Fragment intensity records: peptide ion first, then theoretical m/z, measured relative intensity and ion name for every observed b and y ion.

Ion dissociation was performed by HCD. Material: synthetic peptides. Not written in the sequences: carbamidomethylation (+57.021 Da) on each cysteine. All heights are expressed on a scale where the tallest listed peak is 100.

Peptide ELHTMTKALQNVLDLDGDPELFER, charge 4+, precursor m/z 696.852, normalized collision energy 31
395.71  100% (y6(2+)), 790.41  96% (y6), 564.31  45% (y4)
797.92  33% (b14(2+)), 693.36  29% (y5), 451.23  25% (y3)
683.86  21% (b12(2+)), 175.12  17% (y1), 380.19  11% (b3)
634.33  11% (b11(2+)), 962.46  9% (y8), 612.28  8% (b5)
740.40  8% (b13(2+)), 912.46  7% (b8), 481.24  6% (b4)
304.16  5% (y2), 713.33  5% (b6), 905.44  5% (y7)
1025.54  5% (b9), 243.13  4% (b2), 513.28  4% (b9(2+))
577.31  4% (b10(2+)), 691.36  4% (y18(3+)), 854.46  4% (b15(2+))
998.00  4% (b18(2+)), 226.12  3% (y3(2+)), 453.22  3% (y7(2+))
911.97  3% (b16(2+)), 532.28  2% (b14(3+)), 972.49  2% (y17(2+))
1153.60  2% (b10), 1366.71  2% (b12), 456.73  1% (b8(2+))
1152.58  1% (y20(2+))

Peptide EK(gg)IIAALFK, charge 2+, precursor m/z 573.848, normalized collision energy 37
662.42  100% (y6), 294.18  98% (y2), 775.51  93% (y7)
549.34  88% (y5), 147.11  54% (y1), 478.30  41% (y4)
407.27  36% (y3), 372.19  16% (b2), 485.27  16% (b3)
740.43  8% (b6), 335.20  7% (b5(2+)), 598.36  3% (b4)
669.39  3% (b5), 427.26  2% (b7(2+)), 509.33  2% (y8(2+))

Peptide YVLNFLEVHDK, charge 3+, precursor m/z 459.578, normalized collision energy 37
399.20  100% (y3), 263.14  42% (b2), 627.31  42% (y5)
498.27  40% (y4), 262.14  32% (y2), 740.39  31% (y6)
887.46  17% (y7), 1001.51  10% (y8), 147.11  8% (y1)
376.22  8% (b3), 490.27  6% (b4), 637.33  5% (b5)
200.10  2% (y3(2+)), 249.64  2% (y4(2+)), 370.70  2% (y6(2+))
444.23  2% (y7(2+))

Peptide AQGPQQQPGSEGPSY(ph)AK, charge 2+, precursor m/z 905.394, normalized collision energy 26
1072.43  100% (y10), 805.85  82% (y15(2+)), 738.35  39% (b7)
777.34  26% (y14(2+)), 702.29  20% (y6), 610.29  11% (b6)
218.15  7% (y2), 482.24  7% (b5), 645.26  7% (y5)
1108.50  7% (b11), 918.36  5% (y8), 975.38  5% (y9)
831.33  4% (y7), 869.88  4% (y16(2+)), 200.10  3% (b2)
461.18  3% (y3), 979.46  3% (b10), 1165.52  3% (b12)
1200.49  3% (y11), 1610.68  3% (y15), 147.11  2% (y1)
257.12  2% (b3), 354.18  2% (b4), 892.43  2% (b9)
1592.64  2% (b15), 548.21  1% (y4), 835.41  1% (b8)
1328.55  1% (y12), 1663.67  1% (b16)

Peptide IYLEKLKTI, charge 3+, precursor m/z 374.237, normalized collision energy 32
731.47  100% (y6), 277.15  86% (b2), 361.24  79% (y3)
602.42  62% (y5), 233.15  59% (y2), 132.10  51% (y1)
647.38  35% (b5), 474.33  33% (y4), 844.55  31% (y7)
422.78  29% (y7(2+)), 504.31  22% (y8(2+)), 366.24  16% (y6(2+))

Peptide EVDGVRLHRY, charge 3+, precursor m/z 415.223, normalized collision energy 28
508.28  100% (y8(2+)), 450.76  71% (y7(2+)), 372.72  10% (y5(2+))
422.25  6% (y6(2+)), 557.81  5% (y9(2+)), 475.24  2% (y3)
229.12  1% (b2), 338.18  1% (y2), 588.33  1% (y4)

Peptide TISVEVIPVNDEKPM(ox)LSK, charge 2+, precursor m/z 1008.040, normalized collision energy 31
1273.65  100% (y11), 591.32  30% (y5), 530.28  23% (b5)
629.35  22% (b6), 1386.73  19% (y12), 637.33  13% (y11(2+))
215.14  12% (b2), 302.17  10% (b3), 848.45  8% (y7)
693.87  7% (y12(2+)), 494.26  6% (y4), 401.24  5% (b4)
719.41  5% (y6), 1485.80  5% (y13), 742.43  4% (b7)
1077.52  4% (y9), 347.23  2% (y3), 963.48  2% (y8)
1176.59  2% (y10), 1614.84  2% (y14)

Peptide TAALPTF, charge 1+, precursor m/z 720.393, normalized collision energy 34
364.19  100% (y3), 244.13  88% (b3), 267.13  30% (y2)
173.09  27% (b2), 477.27  6% (y4), 357.21  5% (b4)
166.09  2% (y1)

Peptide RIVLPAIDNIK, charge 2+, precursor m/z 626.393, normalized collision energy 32
992.59  100% (b9), 878.55  88% (b8), 147.11  61% (y1)
650.43  61% (b6), 482.34  50% (b4), 763.52  36% (b7)
374.24  32% (y3), 1105.67  29% (b10), 260.20  27% (y2)
489.27  18% (y4), 770.44  15% (y7), 382.26  12% (b7(2+))
369.26  10% (b3), 553.34  8% (b10(2+)), 439.78  7% (b8(2+))
290.20  6% (b5(2+)), 325.72  5% (b6(2+)), 496.80  5% (b9(2+))
602.35  5% (y5), 1095.68  3% (y10), 270.19  2% (b2)
579.40  2% (b5), 673.39  2% (y6), 883.52  2% (y8)
982.59  2% (y9)

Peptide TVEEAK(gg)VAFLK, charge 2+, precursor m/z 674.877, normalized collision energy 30
1148.63  100% (y9), 201.12  64% (b2), 890.55  44% (y7)
1019.59  44% (y8), 147.11  34% (y1), 478.30  28% (y4)
577.37  25% (y5), 819.51  25% (y6), 574.82  23% (y9(2+))
407.27  21% (y3), 260.20  18% (y2), 330.17  17% (b3)
871.45  10% (b7), 772.38  9% (b6), 459.21  8% (b4)
624.35  8% (y10(2+)), 445.78  6% (y7(2+)), 942.49  6% (b8)
1089.56  5% (b9)

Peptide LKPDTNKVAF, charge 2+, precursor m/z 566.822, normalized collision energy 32
891.46  100% (y8), 446.23  50% (y8(2+)), 242.19  39% (b2)
166.09  21% (y1), 510.28  18% (y9(2+)), 237.12  17% (y2)
679.38  12% (y6), 794.40  9% (y7), 464.29  8% (y4)
797.45  4% (b7), 896.52  4% (b8), 578.33  3% (y5)
448.76  1% (b8(2+)), 454.27  1% (b4), 967.56  1% (b9)

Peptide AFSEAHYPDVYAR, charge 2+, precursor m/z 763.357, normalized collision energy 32
720.37  100% (y6), 883.43  61% (y7), 508.29  37% (y4)
1020.49  37% (y8), 643.28  23% (b6), 654.30  17% (y11(2+))
1091.53  17% (y9), 510.75  16% (y8(2+)), 806.35  16% (b7)
175.12  11% (y1), 219.11  11% (b2), 1307.60  10% (y11)
306.14  8% (b3), 546.27  8% (y9(2+)), 409.22  6% (y3)
727.84  6% (y12(2+)), 435.19  5% (b4), 623.31  5% (y5)
1220.57  5% (y10), 506.22  4% (b5), 1018.43  4% (b9)
246.16  3% (y2), 610.79  3% (y10(2+)), 442.22  2% (y7(2+))
1117.49  2% (b10), 1280.56  1% (b11)